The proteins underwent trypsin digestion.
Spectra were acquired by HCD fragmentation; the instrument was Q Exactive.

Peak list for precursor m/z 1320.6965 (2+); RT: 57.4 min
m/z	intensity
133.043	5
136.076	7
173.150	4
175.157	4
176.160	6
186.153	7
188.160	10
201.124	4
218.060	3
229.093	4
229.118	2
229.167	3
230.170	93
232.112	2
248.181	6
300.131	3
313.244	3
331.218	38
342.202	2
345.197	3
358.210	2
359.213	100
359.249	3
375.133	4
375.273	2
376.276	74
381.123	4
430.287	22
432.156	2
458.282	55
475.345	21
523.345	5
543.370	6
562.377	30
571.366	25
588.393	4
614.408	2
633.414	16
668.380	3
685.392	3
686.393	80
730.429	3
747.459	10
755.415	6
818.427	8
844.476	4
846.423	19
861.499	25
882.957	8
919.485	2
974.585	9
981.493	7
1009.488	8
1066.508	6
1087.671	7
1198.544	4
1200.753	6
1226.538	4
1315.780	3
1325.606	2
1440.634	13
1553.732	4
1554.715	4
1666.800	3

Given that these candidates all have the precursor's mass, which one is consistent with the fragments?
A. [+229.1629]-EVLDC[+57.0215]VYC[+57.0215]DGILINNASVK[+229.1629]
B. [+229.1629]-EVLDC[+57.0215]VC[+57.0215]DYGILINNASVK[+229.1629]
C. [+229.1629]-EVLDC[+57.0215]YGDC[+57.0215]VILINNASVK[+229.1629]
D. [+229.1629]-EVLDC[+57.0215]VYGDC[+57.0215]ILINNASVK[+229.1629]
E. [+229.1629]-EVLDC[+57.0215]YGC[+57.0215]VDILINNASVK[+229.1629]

It's E: [+229.1629]-EVLDC[+57.0215]YGC[+57.0215]VDILINNASVK[+229.1629]. How many b and y ions does each candidate match? 17 for A, 17 for B, 20 for C, 17 for D and 22 for E.

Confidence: almost certain, 99%
Assigned peaks: C(cam) immonium (133.043), Y immonium (136.076), internal-LD-CO (201.124), internal-GC[+57.0215] (218.060), internal-NN (229.093), internal-LD (229.118), intact tag (230.170), internal-NNA (300.131), a1 (331.218), internal-DIL (342.202), b1 (359.213), y1-NH3 (359.249), internal-C[+57.0215]VD (375.133), y1 (376.276), internal-C[+57.0215]YG (381.123), a2 (430.287), internal-GC[+57.0215]VD (432.156), b2 (458.282), y2 (475.345), a3 (543.370), y3 (562.377), b3 (571.366), y4 (633.414), b4-H2O (668.380), b4 (686.393), y5-NH3 (730.429), y5 (747.459), a5 (818.427), y6-NH3 (844.476), b5 (846.423), y6 (861.499), y7 (974.585), a6 (981.493), b6 (1009.488), b7 (1066.508), y8 (1087.671), a8 (1198.544), y9 (1200.753), b8 (1226.538), y10 (1315.780), b9 (1325.606), b10 (1440.634), b11 (1553.732), b12 (1666.800)